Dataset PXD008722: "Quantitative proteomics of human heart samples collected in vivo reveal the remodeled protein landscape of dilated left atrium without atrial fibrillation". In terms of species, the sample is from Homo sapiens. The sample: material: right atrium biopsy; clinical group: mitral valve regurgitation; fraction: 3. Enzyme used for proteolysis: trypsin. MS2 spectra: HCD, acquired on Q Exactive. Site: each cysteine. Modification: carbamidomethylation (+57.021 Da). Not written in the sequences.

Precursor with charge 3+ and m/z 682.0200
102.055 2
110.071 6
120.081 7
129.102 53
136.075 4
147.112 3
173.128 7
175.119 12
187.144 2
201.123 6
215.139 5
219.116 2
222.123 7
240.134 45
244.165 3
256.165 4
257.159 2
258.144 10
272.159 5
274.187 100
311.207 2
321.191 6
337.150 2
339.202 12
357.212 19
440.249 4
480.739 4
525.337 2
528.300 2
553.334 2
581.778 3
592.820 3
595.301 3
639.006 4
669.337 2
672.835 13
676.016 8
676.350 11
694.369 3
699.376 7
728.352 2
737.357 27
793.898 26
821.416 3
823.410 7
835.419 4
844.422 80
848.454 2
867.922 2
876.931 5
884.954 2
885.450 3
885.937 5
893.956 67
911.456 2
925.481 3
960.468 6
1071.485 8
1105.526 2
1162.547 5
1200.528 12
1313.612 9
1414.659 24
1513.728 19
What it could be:
1. EKVTLECELSRPNVDVR (secure, 99%)
Molecular formula: C85H146N26O30S; Theoretical neutral mass: 2043.0419 Da; Matched intensity: 67%; From protein: Obscurin (OBSCN, Q5VST9); Location: 2181-2197; Organism: Homo sapiens; Measured neutral mass: 2043.038 Da; Order not shown by the fragments: L9-R11, P12-D15
Ion assignments:
- 102.055: a1
- 175.119: y1
- 187.144: internal TL-CO
- 215.139: internal TL
- 240.134: b2-H2O
- 257.159: y2-NH3
- 258.144: b2
- 274.187: y2
- 339.202: b3-H2O
- 357.212: b3
- 440.249: b4-H2O
- 528.300: y9++
- 553.334: b5-H2O
- 592.820: y10++
- 639.006: y16+++
- 672.835: y11++
- 676.016: precursor-H2O+++
- 676.350: precursor-NH3+++
- 699.376: y6
- 728.352: y12-H2O++
- 737.357: y12++
- 793.898: y13++
- 835.419: y14-H2O++
- 844.422: y14++
- 876.931: b15-H2O++
- 884.954: y15-H2O++
- 885.450: y15-NH3++
- 885.937: b15++
- 893.956: y15++
- 925.481: y8-NH3
Apparently also in the isolation window: TVAMHEVFLCR, charge 2, m/z 681.84; its peaks: b2 201.123, b3 272.159, y4 595.301, y5 694.369, y6 823.410, y7 960.468, y9 1162.547